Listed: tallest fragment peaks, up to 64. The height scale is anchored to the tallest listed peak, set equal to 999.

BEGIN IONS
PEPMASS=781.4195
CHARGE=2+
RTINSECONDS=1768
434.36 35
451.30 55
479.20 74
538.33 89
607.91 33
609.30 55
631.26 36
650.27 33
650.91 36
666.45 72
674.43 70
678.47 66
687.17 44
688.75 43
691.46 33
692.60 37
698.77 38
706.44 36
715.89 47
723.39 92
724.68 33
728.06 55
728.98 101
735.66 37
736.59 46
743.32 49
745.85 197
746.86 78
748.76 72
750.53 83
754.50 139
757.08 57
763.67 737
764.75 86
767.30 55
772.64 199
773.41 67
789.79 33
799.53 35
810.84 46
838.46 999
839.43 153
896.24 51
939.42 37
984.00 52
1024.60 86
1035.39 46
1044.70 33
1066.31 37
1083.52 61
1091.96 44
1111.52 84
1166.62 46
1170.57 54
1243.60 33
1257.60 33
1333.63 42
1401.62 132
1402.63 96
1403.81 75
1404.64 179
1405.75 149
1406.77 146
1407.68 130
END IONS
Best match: [TMTpro]-SSGSSEGQSK[TMTpro] (99%)
PTMs: a TMTpro tag on the N-terminus and a TMTpro tag on K10
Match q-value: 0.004
Protein: tRNA N(3)-cytidine methyltransferase METTL8, mitochondrial (METTL8, Q9H825)
Organism: Homo sapiens
Precursor neutral mass: 1560.824 Da
Peaks accounted for:
434.36 y1-NH3
479.20 b2
538.33 y2
666.45 y3
706.44 y4-NH3
723.39 y4
772.64 parent-H2O 2+
839.43 b6
939.42 y6
1024.60 b8
1111.52 b9
1170.57 y9

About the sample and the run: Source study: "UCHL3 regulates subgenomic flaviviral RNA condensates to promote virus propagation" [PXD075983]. Sample from Homo sapiens. Sample conditions: strain: HEK293; material: streptavidin pulldown of cell lysate; extract: biotinylated proteins (BASU proximity labelling, streptavidin enrichment); mixed conditions: ZIKV sfRNA-BoxB or control RNA motif, Zika virus or mock infection. Digestion: trypsin. Run on Q Exactive HF, fragmented with CID. Low-resolution MS/MS; allow 0.5 m/z on fragment masses.